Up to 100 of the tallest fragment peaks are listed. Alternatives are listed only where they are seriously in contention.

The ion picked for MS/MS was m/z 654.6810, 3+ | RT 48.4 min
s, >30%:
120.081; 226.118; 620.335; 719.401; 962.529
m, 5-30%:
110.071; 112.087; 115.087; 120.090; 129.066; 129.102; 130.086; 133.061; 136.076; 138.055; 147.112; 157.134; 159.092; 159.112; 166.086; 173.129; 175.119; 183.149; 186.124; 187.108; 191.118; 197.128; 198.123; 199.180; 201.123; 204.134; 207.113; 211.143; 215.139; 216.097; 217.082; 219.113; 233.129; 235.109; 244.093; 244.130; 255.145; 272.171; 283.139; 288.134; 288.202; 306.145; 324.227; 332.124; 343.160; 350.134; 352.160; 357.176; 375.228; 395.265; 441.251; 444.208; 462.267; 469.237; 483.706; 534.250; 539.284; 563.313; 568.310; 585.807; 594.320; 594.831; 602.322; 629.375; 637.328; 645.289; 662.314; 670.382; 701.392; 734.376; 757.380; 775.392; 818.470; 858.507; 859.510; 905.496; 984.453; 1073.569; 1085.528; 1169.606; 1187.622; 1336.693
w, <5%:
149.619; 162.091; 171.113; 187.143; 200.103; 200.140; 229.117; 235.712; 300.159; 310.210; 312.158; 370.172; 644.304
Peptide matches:
1) FASLDQLPQGSVVGTSSLR (0.99)
Elemental formula: C85H140N24O29 | Monoisotopic mass: 1961.0218 Da | Intensity explained: 61% | Measured neutral mass: 1961.021 Da | Stretches of unproven order: F1-A2, L4-D5, P8-Q9
Interpreted peaks:
620.335 y6
120.081 F immonium
719.401 y7
226.118 internal PQ
962.529 y10
175.119 y1
211.143 internal LP
775.392 b7
183.149 internal LP-28
563.313 y5
201.123 internal SL
219.113 b2
191.118 a2
244.093 internal DQ
1187.622 y12
602.322 y6-18
818.470 y8
187.108 internal SV
757.380 b7-18
594.320 y12^2
283.139 internal PQG
462.267 y4
357.176 internal LDQ
444.208 internal SLDQ
701.392 y7-18
534.250 b5
173.129 internal SL-28
645.289 b6-17
198.123 internal PQ-28
905.496 y9
1073.569 y11-17
306.145 b3
159.112 internal SV-28
244.130 internal GSV
662.314 b6
1169.606 y12-18
288.134 b3-18
112.087 R-17 immonium
469.237 internal PQGSV
375.228 y3
568.310 internal PQGSVV
288.202 y2
585.807 y12-17^2
216.097 internal DQ-28
644.304 b6-18
229.117 internal LD
370.172 internal PQGS

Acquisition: The peptides result from digestion with trypsin. The spectra come from Q Exactive, and fragmentation was by HCD.